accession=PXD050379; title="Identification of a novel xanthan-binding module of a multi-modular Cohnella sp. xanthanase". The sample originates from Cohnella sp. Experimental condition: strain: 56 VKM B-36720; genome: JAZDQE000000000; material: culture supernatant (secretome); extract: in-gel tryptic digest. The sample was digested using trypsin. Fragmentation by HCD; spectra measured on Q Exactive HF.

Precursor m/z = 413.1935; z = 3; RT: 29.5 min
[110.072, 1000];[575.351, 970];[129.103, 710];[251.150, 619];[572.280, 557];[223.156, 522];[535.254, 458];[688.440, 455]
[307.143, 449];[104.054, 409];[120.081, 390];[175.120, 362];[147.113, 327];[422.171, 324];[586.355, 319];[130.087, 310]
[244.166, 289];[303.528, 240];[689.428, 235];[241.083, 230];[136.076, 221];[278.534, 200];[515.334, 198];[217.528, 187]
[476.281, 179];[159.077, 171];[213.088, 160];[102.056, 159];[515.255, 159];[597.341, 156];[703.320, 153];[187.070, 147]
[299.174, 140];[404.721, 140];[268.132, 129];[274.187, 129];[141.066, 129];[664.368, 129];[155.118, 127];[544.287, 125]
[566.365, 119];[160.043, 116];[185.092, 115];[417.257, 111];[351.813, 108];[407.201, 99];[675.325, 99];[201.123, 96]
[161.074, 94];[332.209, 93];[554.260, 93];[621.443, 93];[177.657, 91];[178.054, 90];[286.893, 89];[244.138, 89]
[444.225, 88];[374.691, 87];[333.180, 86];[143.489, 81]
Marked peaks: 147.11 y1 +K, 307.14 y2 +C[Carbamidomethyl], 422.17 y3 +D, 535.25 y4 +L, 268.13 y4 2+, 444.23 b4, 515.26 b5 +A, 572.28 b6 +G, 703.32 b7 +M, 129.10 y1-H2O, 130.09 y1-NH3, 102.06 a1, 544.29 a6, 675.33 a7, 104.05 Imm-M
ID: ERTGAGMLDC[Carbamidomethyl]K, probability 0.99
Calculated monoisotopic mass: 1236.5591 Da; Intensity explained: 31%; Bond coverage: 7 of 10; Protein: Elongation factor Ts (tsf, A0ABT6TH80); Protein positions: 13-23; Residues whose order the peaks leave open: E1-G4